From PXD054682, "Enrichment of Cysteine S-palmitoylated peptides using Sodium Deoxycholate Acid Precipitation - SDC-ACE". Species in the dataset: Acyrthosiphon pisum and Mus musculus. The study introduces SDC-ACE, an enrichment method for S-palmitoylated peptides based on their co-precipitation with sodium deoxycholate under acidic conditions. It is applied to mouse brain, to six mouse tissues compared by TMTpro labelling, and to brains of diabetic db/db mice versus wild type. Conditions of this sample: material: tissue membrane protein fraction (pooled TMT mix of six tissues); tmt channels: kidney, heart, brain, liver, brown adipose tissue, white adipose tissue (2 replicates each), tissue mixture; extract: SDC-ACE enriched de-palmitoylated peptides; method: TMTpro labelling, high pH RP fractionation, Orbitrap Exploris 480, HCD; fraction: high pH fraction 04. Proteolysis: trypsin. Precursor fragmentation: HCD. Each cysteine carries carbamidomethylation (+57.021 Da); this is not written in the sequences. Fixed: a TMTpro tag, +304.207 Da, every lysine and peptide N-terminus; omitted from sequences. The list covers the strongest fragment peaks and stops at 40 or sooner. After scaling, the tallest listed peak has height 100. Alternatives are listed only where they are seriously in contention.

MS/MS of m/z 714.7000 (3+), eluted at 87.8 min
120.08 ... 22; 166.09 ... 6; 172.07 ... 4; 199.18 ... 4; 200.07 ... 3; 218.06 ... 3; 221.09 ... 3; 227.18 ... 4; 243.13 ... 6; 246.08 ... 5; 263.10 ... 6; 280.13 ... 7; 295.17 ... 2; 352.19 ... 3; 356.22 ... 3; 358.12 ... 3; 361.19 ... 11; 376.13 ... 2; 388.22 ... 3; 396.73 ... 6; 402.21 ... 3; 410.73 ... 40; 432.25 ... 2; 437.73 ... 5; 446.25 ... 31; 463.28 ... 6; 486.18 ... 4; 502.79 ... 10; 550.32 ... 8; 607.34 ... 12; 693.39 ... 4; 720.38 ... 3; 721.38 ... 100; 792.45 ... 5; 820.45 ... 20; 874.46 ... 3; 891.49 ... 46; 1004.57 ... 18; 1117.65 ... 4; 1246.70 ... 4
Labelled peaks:
ion	m/z
b5	721.38
b7	891.49
Imm-F	120.08
b6	820.45
b8	1004.57
b4	607.34
b3	550.32
y2	280.13
internal LE	243.13
y1	166.09
b2	463.28
y2-NH3	263.10
a6	792.45
a5	693.39
internal GN	172.07
internal LL	227.18
internal LL-CO	199.18
b10	1246.70
b9	1117.65
internal GC	218.06
internal LLE	356.22
b7-NH3	874.46
internal GCGT	376.13
Leading candidate: GTSGNVALLELGCGTGANF
How sure: almost certain, 99%
Chemical formula: C85[13C]7H149N23[15N]2O31S; Calculated mass: 2141.0748 Da; Precursor error: +1.6 ppm; Matched intensity: 69%; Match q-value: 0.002; Protein: Thiol S-methyltransferase TMT1B (Tmt1b, Q9DD20); Protein's organism: Mus musculus; Measured neutral mass: 2141.078 Da; Specificity: one end was not made by the enzyme